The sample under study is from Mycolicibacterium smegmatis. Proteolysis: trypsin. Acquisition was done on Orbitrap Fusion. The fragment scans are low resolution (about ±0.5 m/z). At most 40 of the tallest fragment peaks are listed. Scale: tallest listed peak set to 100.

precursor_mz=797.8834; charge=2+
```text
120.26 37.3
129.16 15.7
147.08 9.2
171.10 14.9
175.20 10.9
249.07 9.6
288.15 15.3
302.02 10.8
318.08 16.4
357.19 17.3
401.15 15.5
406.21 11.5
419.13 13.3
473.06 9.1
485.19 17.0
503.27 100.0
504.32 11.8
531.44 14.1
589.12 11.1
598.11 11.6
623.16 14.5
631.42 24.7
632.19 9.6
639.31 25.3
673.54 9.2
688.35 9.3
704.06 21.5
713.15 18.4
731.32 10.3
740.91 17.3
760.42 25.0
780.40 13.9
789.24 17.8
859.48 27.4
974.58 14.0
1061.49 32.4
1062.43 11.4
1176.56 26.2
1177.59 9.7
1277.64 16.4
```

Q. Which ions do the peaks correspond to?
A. {"147.08": "y1 +K", "406.21": "y4 +GSD", "503.27": "y5 +P", "631.42": "y6 +K", "760.42": "y7 +E", "859.48": "y8 +V", "974.58": "y9 +D", "1061.49": "y10 +S", "531.44": "y10++", "1176.56": "y11 +D", "1277.64": "y12 +T", "639.31": "y12++", "713.15": "y13++ +F", "171.10": "b2 +LG", "318.08": "b3 +F", "419.13": "b4 +T", "129.16": "y1-H2O", "485.19": "y5-H2O", "401.15": "b4-H2O", "789.24": "precursor-H2O++", "120.26": "imm(F)", "504.32": "y5 isotope", "1062.43": "y10 isotope", "1177.59": "y11 isotope"}

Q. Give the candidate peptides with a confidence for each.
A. LGFTDSDVEKPGSDK
Match confidence: firm

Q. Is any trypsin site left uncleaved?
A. None present.

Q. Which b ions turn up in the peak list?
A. b2, b3 and b4.